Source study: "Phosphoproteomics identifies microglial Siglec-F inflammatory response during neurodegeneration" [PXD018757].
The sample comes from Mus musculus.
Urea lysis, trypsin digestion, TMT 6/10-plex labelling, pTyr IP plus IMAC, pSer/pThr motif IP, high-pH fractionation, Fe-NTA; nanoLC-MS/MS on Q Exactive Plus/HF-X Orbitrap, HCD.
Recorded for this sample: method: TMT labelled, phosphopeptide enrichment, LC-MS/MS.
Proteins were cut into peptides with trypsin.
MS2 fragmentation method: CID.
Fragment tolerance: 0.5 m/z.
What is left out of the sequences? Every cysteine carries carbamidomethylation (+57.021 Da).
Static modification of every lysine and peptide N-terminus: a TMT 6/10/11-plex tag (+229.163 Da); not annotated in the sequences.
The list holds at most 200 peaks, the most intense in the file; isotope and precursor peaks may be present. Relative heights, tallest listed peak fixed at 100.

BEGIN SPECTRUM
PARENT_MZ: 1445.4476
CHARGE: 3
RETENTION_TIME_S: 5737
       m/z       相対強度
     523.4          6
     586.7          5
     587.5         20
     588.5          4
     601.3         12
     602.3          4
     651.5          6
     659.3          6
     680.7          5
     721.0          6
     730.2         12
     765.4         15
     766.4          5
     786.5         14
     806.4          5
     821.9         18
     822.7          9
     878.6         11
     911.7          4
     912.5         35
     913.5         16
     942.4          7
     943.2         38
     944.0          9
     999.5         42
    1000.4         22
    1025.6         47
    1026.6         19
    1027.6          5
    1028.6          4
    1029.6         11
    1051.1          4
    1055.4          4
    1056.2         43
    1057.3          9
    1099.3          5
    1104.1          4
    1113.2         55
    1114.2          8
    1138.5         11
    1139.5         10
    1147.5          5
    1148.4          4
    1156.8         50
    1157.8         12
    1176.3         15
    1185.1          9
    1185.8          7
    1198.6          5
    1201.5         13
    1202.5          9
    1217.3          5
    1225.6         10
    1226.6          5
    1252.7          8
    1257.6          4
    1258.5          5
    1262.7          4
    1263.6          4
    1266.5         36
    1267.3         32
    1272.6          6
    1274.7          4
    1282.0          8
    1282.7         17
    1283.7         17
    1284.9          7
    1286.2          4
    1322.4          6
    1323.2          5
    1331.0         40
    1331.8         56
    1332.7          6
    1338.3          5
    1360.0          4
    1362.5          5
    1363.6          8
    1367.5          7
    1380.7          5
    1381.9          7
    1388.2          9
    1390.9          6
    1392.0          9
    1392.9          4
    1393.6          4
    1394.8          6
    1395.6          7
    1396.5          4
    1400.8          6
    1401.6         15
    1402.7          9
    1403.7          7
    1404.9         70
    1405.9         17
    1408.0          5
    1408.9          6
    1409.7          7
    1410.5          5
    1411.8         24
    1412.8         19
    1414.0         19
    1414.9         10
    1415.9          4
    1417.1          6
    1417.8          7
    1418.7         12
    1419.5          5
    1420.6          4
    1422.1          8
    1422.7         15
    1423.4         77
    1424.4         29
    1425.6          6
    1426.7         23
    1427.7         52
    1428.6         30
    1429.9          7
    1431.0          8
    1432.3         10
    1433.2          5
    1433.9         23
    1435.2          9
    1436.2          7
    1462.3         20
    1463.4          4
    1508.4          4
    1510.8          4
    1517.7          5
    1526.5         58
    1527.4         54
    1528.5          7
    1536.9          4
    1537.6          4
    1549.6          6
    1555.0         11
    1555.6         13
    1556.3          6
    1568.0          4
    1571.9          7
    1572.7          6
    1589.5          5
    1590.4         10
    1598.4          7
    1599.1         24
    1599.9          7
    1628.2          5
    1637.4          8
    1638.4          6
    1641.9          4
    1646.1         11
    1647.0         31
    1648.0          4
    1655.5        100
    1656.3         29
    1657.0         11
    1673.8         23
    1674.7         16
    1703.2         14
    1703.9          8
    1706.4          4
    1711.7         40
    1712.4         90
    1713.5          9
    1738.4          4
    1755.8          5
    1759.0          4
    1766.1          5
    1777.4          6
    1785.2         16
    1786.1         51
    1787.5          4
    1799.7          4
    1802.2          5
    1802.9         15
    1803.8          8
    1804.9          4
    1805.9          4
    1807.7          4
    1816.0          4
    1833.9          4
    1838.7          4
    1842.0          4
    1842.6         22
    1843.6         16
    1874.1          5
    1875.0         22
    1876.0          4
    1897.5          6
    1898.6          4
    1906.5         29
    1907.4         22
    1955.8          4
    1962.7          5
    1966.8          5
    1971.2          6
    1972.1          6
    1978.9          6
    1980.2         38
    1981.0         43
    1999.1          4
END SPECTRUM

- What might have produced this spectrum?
  KPPTFGDASVIALELLNSGYEFDEGSIIFNQFK
Probability correct: 99%

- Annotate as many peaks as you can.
  1655.5: b27(2+), 1404.9: b22(2+), 1526.5: y11 or b24(2+), 1113.2: b17(2+), 1156.8: b18(2+), 1025.6: y6, 1056.2: b16(2+), 999.5: b15(2+), 1331.0: b21(2+), 1711.7: b28(2+), 943.2: b14(2+), 1980.2: b32(2+), 1266.5: b20(2+), 912.5: y5, 1906.5: b31(2+), 1599.1: b26(2+), 1411.8: y10, 1673.8: y12, 1842.6: b30(2+), 587.5: b1, 1462.3: b23(2+), 1026.6: y6 M+1, 1412.8: y10 M+1, 821.9: b12(2+), 1283.7: y9 M+1, 1282.7: y9, 1674.7: y12 M+1, 913.5: y5 M+1, 765.4: y4, 1802.9: y13, 1176.3: b19-18(2+), 786.5: b11(2+), 1555.6: b25(2+), 730.2: b10(2+), 601.3: b7(2+), 1138.5: y7, 878.6: b13(2+), 1029.6: b5, 1225.6: y8 or y19(2+), 1185.1: b19(2+), 1803.8: y13 M+1, 1571.9: b11, 523.4: y2, 1572.7: b11 M+1, 1272.6: b8, 766.4: y4 M+1, 588.5: b1 M+1

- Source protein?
  ATP synthase F(1) complex subunit gamma, mitochondrial (Atp5f1c, Q91VR2), residues 159 to 191.

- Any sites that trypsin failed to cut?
  It has none.

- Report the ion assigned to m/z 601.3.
  At m/z 601.3 the ion is b7(2+), which denotes the first 7 residues (KPPTFGD), charge 2+.

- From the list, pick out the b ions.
  b1, b5, b7, b8, b10, b11, b12, b13, b14, b15, b16, b17, b18, b19, b20, b21, b22, b23, b25, b26, b27, b28, b30, b31 and b32.